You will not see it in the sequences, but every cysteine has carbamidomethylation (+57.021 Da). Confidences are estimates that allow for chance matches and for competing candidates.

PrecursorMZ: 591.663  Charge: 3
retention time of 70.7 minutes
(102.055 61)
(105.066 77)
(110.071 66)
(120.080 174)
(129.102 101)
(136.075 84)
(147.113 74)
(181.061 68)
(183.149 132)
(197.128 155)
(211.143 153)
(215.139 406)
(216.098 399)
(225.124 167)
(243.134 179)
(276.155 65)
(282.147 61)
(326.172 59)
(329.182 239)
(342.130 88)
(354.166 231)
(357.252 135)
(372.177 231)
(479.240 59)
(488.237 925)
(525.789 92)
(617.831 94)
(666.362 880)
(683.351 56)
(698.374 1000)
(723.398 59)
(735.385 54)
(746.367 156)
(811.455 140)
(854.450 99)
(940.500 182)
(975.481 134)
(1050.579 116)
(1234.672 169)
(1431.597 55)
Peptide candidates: {"SQLLPPSPVCISHPLK": 0.99}
Formula: C80H133N21O22S
Intensity explained: 34%
Species: Toxoplasma gondii
Precursor neutral mass: 1771.967 Da
Order taken from the database: S1-Q2, P6-S7, P8-V9, C10-H13, P14-L15
Assignments:
mz,ion
666.36,y(12) 2+
216.10,b(2)
329.18,b(3)
1234.67,y(11)
357.25,y(3)
1050.58,y(9)
129.10,y(1)-H2O
854.45,y(7)
617.83,y(11) 2+
525.79,y(9) 2+
147.11,y(1)
110.07,imm. H
282.15,internal PPS
723.40,b(7)

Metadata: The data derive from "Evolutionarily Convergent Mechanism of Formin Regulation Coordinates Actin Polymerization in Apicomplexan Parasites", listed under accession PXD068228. The sample comes from Toxoplasma gondii ME49. Sample details: strain: ME49; extract: in-gel tryptic digest. Cleavage enzyme: trypsin. For these measurements the instrument was Orbitrap Eclipse.